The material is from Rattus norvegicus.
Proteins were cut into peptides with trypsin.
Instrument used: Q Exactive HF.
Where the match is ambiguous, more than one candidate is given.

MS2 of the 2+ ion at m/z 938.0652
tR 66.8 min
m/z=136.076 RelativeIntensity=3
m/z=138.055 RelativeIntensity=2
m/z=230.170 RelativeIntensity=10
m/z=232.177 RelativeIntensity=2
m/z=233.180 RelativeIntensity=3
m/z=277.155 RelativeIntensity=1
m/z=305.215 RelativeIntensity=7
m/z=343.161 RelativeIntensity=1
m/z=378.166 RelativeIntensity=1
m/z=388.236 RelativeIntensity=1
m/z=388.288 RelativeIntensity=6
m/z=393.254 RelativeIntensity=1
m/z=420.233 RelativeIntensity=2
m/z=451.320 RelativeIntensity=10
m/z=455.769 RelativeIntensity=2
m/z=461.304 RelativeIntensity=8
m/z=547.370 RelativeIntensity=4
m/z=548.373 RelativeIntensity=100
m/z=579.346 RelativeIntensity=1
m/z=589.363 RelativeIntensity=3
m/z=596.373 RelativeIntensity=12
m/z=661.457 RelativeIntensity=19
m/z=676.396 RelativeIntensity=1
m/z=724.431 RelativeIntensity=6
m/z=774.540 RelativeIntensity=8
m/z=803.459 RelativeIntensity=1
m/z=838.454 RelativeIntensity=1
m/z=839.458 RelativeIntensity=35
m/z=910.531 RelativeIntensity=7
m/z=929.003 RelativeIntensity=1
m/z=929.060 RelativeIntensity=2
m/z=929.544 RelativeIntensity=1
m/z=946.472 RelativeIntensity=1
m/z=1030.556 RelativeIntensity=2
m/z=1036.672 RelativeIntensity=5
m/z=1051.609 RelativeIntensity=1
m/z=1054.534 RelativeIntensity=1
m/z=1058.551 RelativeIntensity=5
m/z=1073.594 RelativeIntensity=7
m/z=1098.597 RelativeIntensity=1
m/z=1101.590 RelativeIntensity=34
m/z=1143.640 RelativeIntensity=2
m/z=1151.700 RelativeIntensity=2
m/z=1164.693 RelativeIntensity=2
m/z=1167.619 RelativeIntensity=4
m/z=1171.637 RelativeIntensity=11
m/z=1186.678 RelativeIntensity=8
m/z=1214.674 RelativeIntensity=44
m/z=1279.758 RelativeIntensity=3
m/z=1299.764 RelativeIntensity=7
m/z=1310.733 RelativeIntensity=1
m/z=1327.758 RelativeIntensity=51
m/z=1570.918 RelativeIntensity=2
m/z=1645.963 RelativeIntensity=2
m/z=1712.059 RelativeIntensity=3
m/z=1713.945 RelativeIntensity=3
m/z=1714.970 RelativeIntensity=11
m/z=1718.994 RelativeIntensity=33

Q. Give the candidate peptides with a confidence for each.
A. YK[+304.2071]QDVYLLPK[+304.2071] (confidence 99%)

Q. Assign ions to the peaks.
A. 451.320 y1 | 548.373 y2 | 661.457 y3 | 774.540 y4 | 1036.672 y6 | 1151.700 y7 | 1279.758 y8 | 1712.059 y9 | 596.373 b2 | 724.431 b3 | 839.458 b4 | 1101.590 b6 | 1214.674 b7 | 1327.758 b8 | 579.346 b2-NH3 | 1310.733 b8-NH3 | 1073.594 a6 | 1186.678 a7 | 1299.764 a8 | 929.060 parent-H2O^2 | 929.544 parent-NH3^2 | 277.155 YL internal | 343.161 QDV internal | 378.166 DVY internal | 676.396 K[+304.2071]QD internal | 136.076 immonium Y | 305.215 whole tag

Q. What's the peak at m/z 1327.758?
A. m/z 1327.758 is b8: the first 8 residues (YKQDVYLL), charge 1+.

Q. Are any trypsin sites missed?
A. The number of missed sites is 1: after K2.